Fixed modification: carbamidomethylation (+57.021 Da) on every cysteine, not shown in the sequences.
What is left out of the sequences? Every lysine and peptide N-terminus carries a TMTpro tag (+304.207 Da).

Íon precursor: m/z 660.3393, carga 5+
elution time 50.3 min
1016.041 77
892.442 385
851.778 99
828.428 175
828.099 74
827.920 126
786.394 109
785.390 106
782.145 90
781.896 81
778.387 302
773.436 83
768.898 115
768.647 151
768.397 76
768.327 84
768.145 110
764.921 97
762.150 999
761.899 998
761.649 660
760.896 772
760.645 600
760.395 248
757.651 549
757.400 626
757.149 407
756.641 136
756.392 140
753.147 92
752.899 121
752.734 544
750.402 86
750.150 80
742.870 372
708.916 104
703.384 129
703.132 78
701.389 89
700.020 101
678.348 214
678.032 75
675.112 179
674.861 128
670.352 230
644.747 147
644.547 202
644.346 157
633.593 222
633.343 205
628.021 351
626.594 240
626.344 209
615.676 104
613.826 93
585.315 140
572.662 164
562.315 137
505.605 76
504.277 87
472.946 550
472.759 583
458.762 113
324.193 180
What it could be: {"ARDAPEPQGEEAVEGTRKPS(ph)LSER": "80%", "ARDAPEPQGEEAVEGTRKPSLS(ph)ER": "15%"}
The peaks do not settle the modification site.
Protein: Lymphoid-restricted membrane protein (Irag2, Q3TVR1); Position in protein: 424-447; Species: Mus musculus
Fragment matches (top candidate):
b3++: 324.19
b6++: 472.76
y4: 504.28
y10+++: 505.61
b8++: 585.32
b9++: 613.83
y6-H3PO4: 670.35
b10++: 678.35
b17+++: 700.02
b4-NH3: 701.39
y10-H3PO4++: 708.92
b11++: 742.87
y6: 768.33
y11-H3PO4++: 773.44
b12++: 778.39
y18+++: 785.39
b13++: 827.92
b13++ 13C: 828.43
b14++: 892.44
y16-H3PO4++: 1016.04

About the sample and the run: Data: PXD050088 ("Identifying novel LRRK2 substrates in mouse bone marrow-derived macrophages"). The sample originates from Mus musculus. The study asks how the Parkinson's disease-linked LRRK2 G2019S variant, and a kinase-dead D1994A mutant, change LRRK2 substrate phosphorylation in mouse bone marrow-derived macrophages after lysosomal damage. Wild-type and mutant macrophages, untreated or treated with LLOMe, were compared by TMTpro 16-plex proteomics and phosphoproteomics with four replicates per condition. The sample: material: bone marrow-derived macrophages. Digested with trypsin. Fragment spectra were generated by CID and measured on Orbitrap Eclipse.